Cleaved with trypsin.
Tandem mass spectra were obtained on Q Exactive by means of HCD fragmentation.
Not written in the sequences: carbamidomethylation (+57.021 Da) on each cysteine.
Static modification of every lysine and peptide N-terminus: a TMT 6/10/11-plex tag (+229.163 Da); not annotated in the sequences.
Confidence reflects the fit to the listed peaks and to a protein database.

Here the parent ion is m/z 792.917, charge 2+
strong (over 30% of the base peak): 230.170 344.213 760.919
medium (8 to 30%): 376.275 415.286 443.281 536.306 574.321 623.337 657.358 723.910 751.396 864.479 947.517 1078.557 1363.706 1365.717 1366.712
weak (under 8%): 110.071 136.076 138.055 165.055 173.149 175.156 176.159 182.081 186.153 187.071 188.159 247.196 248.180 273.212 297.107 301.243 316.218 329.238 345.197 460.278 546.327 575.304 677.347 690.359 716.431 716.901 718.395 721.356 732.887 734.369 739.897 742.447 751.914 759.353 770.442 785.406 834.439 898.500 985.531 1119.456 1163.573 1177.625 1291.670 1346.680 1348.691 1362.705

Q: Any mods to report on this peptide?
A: Yes, the peptide bears oxidation on M4.

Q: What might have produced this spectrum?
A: NVMM[+15.9949]IQSCK
Assignment confidence: firm

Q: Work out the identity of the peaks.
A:
376.275: y1 +K
536.306: y2 +C
623.337: y3 +S
751.396: y4 +Q
864.479: y5 +I
344.213: b1 +N
443.281: b2 +V
574.321: b3 +M
721.356: b4 +M[+15.9949]
834.439: b5 +I
734.369: y4-NH3
947.517: y6-CH4SO
1078.557: y7-CH4SO
1177.625: y8-CH4SO
657.358: b4-CH4SO
770.442: b5-CH4SO
898.500: b6-CH4SO
985.531: b7-CH4SO
316.218: a1
415.286: a2
546.327: a3
760.919: p-CH4SO^2
230.170: tag ion